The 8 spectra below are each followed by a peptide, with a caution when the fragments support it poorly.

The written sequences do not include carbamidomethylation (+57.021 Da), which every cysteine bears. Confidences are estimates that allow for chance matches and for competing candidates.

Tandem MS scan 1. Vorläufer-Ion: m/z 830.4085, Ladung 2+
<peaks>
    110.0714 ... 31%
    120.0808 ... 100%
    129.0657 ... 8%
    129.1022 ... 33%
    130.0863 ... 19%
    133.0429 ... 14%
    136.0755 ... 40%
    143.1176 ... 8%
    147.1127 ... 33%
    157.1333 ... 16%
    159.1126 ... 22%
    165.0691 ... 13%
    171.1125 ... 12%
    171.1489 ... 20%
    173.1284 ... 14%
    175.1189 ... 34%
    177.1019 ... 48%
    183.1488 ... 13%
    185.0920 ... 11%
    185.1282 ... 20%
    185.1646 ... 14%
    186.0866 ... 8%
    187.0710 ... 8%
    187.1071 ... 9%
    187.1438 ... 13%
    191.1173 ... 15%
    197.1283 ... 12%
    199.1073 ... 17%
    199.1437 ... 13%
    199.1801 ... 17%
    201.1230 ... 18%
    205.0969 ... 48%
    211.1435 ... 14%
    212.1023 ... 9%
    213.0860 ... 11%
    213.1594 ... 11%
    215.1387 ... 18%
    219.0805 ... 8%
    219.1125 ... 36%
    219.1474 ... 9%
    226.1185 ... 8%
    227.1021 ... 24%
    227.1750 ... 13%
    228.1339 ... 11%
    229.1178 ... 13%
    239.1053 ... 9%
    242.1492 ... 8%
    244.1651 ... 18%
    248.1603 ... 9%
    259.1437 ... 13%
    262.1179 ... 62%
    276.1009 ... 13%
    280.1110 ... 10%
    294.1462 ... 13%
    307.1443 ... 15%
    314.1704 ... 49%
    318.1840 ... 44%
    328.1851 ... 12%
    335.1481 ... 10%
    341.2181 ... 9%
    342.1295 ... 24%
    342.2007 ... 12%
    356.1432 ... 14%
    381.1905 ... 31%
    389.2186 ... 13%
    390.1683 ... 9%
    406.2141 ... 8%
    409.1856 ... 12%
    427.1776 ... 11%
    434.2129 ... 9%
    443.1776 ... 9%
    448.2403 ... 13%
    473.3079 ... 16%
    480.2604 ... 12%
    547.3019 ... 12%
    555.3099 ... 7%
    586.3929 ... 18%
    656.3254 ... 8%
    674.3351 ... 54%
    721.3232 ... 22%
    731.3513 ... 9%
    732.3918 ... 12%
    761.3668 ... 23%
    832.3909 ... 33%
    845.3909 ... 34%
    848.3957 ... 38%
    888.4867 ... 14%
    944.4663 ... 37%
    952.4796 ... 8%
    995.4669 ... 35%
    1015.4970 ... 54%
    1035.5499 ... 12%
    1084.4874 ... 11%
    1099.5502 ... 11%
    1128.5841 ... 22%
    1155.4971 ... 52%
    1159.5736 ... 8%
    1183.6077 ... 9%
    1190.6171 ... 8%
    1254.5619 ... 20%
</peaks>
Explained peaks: no assignments
Sequences that fit: no reliable match
Precursor neutral mass: 1658.802 Da

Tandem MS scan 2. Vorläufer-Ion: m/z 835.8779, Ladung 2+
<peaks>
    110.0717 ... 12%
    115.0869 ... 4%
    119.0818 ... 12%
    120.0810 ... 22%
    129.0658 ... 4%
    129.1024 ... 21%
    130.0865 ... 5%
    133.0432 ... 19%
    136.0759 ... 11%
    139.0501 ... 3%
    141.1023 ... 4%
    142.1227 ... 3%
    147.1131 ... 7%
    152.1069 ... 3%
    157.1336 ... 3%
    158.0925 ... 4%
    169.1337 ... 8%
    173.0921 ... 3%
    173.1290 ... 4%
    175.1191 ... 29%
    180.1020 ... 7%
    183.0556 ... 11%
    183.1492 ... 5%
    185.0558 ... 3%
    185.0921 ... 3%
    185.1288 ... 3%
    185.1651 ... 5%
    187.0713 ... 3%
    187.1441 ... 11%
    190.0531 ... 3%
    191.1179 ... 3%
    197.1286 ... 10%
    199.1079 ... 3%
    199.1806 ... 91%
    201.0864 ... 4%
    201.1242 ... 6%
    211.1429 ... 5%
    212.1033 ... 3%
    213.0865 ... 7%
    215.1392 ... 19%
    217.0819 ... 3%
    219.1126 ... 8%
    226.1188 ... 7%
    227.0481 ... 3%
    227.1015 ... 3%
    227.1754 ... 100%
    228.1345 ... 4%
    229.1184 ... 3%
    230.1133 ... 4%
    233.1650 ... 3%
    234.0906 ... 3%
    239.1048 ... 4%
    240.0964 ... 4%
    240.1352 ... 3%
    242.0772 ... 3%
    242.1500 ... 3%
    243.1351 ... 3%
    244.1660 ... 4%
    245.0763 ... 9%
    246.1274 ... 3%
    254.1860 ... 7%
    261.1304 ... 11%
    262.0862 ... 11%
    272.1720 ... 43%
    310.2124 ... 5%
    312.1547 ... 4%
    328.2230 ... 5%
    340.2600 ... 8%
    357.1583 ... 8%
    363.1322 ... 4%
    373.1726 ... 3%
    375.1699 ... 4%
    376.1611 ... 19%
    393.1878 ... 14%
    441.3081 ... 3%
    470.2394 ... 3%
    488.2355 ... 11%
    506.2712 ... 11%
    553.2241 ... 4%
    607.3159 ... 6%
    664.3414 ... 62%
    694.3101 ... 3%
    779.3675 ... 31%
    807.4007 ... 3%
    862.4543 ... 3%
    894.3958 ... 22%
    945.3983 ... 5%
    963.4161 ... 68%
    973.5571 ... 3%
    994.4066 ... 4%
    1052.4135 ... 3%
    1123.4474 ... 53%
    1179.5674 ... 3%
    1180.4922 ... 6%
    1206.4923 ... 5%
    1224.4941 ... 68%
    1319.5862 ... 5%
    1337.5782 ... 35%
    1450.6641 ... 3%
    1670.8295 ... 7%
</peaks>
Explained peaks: no assignments
Sequences that fit: unidentified
Precursor neutral mass: 1669.741 Da

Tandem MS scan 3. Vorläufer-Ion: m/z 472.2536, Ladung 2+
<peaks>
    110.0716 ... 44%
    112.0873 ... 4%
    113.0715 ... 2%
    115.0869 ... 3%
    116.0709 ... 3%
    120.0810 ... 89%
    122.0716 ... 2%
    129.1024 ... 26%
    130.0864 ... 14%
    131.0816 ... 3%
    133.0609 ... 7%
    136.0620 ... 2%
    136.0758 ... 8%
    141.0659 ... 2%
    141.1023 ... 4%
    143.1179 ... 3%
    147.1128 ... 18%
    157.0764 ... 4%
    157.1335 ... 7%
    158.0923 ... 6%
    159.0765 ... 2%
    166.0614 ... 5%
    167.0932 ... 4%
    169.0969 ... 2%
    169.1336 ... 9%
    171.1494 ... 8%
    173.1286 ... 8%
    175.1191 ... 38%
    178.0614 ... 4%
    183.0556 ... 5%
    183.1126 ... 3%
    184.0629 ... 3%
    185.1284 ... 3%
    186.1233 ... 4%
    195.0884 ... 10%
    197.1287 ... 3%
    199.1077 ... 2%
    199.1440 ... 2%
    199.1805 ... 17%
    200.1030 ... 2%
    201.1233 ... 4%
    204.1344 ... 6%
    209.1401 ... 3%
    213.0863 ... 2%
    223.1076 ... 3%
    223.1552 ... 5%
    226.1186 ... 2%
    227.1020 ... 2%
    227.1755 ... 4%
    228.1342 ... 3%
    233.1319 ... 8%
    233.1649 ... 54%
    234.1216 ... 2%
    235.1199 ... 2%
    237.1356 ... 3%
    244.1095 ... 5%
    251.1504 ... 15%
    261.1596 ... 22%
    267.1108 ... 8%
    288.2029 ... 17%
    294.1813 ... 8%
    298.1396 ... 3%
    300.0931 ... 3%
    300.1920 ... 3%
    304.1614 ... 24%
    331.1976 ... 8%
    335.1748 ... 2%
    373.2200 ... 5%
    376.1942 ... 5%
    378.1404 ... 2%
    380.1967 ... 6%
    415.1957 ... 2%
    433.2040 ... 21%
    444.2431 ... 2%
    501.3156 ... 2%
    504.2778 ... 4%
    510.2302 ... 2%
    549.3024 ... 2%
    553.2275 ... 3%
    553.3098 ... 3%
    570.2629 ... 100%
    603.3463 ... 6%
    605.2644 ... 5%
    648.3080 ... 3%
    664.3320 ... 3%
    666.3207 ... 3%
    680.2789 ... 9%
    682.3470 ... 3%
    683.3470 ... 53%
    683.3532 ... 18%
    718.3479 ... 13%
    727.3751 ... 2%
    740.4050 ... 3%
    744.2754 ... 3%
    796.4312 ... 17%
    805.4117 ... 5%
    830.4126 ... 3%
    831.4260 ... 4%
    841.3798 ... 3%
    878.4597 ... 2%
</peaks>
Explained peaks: 175.12 is y1; 304.16 is y2; 433.20 is y3; 570.26 is y4; 683.35 is y5; 796.43 is y6; 261.16 is b2; 158.09 is y1-NH3; 415.20 is y3-H2O; 666.32 is y5-NH3; 376.19 is b6-H2O²⁺; 233.16 is a2; 199.18 is LL-CO internal; 223.16 is LH-CO internal; 227.18 is LL internal; 251.15 is LH internal; 267.11 is HE internal; 110.07 is imm(H); 112.09 is imm(R-NH3); 120.08 is imm(F)
Sequences that fit:
1. FLLHEER (confidence 0.95)
Precursor error: +0.4 ppm | Cleavages seen: 6 of 6 | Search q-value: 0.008 | Precursor neutral mass: 942.493 Da

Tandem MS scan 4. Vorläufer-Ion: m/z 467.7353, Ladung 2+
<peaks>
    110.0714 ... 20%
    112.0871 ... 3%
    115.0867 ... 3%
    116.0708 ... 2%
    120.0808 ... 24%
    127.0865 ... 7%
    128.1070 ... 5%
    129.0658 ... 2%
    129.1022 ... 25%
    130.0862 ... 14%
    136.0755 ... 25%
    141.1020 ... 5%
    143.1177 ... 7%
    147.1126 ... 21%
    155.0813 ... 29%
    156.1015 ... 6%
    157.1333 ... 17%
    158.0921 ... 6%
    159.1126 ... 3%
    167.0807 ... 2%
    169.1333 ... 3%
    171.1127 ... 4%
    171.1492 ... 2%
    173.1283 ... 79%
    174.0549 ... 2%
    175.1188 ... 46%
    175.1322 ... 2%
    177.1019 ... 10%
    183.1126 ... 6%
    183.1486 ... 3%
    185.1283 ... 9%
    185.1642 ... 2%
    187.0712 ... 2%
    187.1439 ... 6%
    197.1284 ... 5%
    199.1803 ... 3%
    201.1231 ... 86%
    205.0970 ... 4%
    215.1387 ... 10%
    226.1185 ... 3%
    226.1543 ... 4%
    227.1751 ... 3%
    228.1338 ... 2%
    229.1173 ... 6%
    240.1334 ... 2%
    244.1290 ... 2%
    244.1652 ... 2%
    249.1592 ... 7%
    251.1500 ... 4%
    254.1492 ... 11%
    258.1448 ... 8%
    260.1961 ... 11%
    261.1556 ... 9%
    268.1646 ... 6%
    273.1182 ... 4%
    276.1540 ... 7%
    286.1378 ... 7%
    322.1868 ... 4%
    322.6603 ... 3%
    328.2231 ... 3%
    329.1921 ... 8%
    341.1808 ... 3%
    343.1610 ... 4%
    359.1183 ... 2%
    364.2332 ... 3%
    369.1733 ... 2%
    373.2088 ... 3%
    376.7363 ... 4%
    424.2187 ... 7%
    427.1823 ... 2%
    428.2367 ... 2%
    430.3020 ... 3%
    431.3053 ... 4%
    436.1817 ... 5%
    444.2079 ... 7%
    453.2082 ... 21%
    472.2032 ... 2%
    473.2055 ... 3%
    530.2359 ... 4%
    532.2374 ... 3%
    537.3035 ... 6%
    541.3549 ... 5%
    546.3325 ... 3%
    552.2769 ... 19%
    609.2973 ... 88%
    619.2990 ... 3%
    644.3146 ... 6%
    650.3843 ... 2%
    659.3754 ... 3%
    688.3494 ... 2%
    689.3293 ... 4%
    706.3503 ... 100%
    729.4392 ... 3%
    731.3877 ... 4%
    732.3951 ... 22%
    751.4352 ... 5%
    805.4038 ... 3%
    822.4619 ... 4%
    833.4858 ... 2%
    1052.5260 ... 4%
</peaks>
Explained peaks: 175.12 is y1; 453.21 is y3; 552.28 is y4; 609.30 is y5; 706.35 is y6; 229.12 is b2; 158.09 is y1-NH3; 273.12 is y2-NH3; 436.18 is y3-NH3; 689.33 is y6-NH3; 201.12 is a2; 127.09 is PG-CO internal; 155.08 is PG internal; 254.15 is PGV internal; 268.16 is IPG internal; 532.24 is PGVYD internal; 112.09 is imm(R-NH3); 136.08 is imm(Y)
Sequences that fit:
1. DIPGVYDR (confidence 0.85)
Precursor error: +0.5 ppm | Cleavages seen: 5 of 7 | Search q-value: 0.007 | Precursor neutral mass: 933.456 Da

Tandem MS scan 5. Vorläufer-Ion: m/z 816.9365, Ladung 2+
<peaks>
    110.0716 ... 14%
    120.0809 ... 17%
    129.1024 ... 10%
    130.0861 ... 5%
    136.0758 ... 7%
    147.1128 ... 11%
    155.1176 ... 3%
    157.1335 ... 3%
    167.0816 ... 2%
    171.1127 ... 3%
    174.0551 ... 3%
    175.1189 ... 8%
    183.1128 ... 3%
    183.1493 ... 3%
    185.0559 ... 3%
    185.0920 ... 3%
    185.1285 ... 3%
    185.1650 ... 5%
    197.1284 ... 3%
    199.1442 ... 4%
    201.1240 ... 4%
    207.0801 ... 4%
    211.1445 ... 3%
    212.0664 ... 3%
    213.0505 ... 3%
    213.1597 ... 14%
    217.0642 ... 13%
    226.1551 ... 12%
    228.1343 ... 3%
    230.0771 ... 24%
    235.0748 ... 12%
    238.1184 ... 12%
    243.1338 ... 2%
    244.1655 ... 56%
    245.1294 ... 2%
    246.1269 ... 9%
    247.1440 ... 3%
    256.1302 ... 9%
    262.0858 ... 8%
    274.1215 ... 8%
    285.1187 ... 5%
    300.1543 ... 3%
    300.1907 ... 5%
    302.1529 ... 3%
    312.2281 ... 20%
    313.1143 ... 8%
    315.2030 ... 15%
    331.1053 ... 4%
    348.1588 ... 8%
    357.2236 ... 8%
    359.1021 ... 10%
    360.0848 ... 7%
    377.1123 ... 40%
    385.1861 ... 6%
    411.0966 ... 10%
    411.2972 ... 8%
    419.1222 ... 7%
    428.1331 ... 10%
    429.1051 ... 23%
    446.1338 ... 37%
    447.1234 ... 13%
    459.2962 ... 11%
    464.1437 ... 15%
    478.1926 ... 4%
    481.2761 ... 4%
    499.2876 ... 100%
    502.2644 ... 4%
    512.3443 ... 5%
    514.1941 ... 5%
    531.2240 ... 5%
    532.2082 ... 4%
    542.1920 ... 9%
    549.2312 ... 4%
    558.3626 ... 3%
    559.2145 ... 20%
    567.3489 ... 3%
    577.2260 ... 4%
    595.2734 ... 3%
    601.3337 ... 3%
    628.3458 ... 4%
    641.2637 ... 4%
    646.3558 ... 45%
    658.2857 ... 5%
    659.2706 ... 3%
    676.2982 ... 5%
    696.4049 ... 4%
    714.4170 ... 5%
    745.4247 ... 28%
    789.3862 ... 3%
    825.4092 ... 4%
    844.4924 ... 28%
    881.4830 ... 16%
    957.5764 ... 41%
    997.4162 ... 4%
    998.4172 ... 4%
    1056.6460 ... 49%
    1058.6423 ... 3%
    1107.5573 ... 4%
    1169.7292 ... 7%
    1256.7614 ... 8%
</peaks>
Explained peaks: no assignments
Sequences that fit: unknown
Precursor neutral mass: 1631.858 Da

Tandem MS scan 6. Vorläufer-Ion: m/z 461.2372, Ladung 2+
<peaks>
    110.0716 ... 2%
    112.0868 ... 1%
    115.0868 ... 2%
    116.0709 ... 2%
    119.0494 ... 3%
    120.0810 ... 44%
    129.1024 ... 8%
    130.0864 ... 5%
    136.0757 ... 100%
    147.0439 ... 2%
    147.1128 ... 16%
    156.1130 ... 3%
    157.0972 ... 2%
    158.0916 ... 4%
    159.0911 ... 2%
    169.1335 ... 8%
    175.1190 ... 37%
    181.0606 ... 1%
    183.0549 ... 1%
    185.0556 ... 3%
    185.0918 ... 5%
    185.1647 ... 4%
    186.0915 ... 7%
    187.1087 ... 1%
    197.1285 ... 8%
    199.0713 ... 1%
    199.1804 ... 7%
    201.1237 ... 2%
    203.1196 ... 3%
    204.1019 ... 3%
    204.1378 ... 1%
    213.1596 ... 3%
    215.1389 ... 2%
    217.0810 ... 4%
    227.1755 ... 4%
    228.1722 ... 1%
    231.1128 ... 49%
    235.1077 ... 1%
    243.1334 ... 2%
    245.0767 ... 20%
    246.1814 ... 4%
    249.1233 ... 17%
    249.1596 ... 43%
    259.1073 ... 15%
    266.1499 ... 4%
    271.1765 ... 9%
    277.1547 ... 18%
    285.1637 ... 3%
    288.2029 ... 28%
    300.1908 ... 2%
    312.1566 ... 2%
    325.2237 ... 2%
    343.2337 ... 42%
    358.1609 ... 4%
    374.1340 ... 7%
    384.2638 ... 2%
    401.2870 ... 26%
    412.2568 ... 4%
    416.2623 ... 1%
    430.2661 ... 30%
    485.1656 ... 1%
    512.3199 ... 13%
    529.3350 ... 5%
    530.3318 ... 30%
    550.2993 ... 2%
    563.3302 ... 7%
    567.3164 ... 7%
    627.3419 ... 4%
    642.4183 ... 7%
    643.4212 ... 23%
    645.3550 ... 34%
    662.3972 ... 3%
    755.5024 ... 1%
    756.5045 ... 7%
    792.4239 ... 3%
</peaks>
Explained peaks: 175.12 is y1; 288.20 is y2; 401.29 is y3; 530.33 is y4; 645.36 is y5; 792.42 is y6; 158.09 is y1-NH3; 271.18 is y2-NH3; 384.26 is y3-NH3; 512.32 is y4-H2O; 627.34 is y5-H2O; 259.11 is b2-H2O; 374.13 is b3-H2O; 249.12 is a2; 358.16 is DEI internal; 112.09 is imm(R-NH3); 120.08 is imm(F)
Sequences that fit:
1. EFDEIIR (confidence 0.98)
Precursor error: -0.5 ppm | Cleavages seen: 6 of 6 | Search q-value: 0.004 | Precursor neutral mass: 920.460 Da

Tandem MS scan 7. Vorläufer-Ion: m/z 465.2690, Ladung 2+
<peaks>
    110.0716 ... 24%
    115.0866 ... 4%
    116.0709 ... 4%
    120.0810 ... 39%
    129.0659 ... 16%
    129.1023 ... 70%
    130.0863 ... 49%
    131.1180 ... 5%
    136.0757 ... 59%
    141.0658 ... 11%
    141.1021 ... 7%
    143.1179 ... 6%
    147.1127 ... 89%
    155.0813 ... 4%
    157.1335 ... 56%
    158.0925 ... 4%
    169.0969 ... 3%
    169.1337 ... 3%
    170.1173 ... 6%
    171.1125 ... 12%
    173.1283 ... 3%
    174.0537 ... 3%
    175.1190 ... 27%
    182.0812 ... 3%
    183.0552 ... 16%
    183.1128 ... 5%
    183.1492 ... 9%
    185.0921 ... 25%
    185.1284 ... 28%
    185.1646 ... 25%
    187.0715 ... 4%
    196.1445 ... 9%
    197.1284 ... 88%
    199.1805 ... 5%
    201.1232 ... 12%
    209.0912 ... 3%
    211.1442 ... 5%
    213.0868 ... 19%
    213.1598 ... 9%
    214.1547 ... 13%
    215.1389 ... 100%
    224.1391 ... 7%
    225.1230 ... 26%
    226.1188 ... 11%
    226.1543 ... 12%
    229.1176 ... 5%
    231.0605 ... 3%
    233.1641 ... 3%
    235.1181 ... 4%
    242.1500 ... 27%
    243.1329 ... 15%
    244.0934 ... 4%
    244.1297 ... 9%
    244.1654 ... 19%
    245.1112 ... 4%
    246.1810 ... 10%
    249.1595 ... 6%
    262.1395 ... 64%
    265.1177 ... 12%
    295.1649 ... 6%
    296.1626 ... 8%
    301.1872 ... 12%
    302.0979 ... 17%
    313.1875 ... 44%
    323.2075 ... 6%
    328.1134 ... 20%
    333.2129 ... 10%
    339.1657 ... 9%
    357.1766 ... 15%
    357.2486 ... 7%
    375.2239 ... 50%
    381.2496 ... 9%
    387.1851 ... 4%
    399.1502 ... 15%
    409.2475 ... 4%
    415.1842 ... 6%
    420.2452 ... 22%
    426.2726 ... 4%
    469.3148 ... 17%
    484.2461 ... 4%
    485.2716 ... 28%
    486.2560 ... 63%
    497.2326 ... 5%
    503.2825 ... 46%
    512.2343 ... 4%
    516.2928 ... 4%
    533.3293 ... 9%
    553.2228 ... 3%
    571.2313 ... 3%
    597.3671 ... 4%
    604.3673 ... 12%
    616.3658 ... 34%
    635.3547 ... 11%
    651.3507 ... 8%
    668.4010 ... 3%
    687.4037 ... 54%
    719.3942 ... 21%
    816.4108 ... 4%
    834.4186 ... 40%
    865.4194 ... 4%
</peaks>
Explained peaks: 147.11 is y1; 262.14 is y2; 375.22 is y3; 503.28 is y4; 616.37 is y5; 687.40 is y6; 243.13 is b2; 668.40 is b6; 129.10 is y1-H2O; 130.09 is y1-NH3; 244.13 is y2-H2O; 245.11 is y2-NH3; 485.27 is y4-H2O; 486.26 is y4-NH3; 225.12 is b2-H2O; 296.16 is b3-H2O; 409.25 is b4-H2O; 215.14 is a2; 313.19 is AIQ internal; 357.18 is QID internal; 426.27 is LAIQ internal
Sequences that fit:
1. ELAIQIDK (confidence 0.85)
2. ELALQIDK (confidence 0.10)
Precursor error: +0.5 ppm | Cleavages seen: 6 of 7 | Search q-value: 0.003 | Precursor neutral mass: 928.523 Da

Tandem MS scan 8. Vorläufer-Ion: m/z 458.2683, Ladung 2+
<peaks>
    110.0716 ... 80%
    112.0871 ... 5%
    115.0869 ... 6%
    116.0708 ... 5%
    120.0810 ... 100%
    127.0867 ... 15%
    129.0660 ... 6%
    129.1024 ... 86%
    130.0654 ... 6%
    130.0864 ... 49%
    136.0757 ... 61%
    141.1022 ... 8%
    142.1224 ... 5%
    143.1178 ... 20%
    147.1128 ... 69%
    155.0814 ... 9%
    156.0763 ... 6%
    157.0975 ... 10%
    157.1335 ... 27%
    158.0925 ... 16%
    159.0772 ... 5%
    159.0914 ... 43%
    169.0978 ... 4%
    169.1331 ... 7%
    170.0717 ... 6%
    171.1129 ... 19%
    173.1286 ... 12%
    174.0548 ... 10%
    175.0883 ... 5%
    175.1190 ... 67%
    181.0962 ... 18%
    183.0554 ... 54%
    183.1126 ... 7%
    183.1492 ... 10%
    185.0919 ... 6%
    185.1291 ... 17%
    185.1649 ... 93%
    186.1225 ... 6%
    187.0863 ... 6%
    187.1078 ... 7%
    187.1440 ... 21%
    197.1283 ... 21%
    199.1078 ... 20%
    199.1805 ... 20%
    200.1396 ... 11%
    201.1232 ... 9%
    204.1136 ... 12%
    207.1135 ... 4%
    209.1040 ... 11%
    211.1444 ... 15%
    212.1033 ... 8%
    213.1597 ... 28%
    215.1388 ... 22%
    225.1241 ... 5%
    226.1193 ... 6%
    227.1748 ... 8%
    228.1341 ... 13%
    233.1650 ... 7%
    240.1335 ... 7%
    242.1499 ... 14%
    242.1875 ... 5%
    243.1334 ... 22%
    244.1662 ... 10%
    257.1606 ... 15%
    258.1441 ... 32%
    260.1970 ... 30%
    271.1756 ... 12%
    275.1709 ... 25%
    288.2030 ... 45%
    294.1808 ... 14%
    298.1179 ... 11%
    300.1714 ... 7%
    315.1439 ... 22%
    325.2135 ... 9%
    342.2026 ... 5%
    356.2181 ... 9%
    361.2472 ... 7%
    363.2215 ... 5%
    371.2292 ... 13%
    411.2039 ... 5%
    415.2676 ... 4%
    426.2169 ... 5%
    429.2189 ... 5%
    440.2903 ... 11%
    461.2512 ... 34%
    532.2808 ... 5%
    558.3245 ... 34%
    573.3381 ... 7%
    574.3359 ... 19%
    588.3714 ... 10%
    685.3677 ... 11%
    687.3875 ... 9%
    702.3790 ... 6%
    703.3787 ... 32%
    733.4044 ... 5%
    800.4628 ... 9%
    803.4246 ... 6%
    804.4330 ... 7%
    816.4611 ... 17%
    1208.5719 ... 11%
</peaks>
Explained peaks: 147.11 is y1; 275.17 is y2; 461.25 is y3; 574.34 is y4; 703.38 is y5; 816.46 is y6; 213.16 is b2; 342.20 is b3; 129.10 is y1-H2O; 130.09 is y1-NH3; 257.16 is y2-H2O; 258.14 is y2-NH3; 685.37 is y5-H2O; 185.16 is a2; 356.22 is LEI internal; 159.09 is imm(W)
Sequences that fit:
1. VLEIWQK (confidence 0.95)
Precursor error: -0.6 ppm | Cleavages seen: 6 of 6 | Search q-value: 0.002 | Precursor neutral mass: 914.522 Da

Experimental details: Organisms in this study: Spodoptera frugiperda and Trichoplusia ni. enzyme=trypsin. These are deconvoluted peaks, so an ion of higher charge, the precursor included, can appear at its 1+ m/z.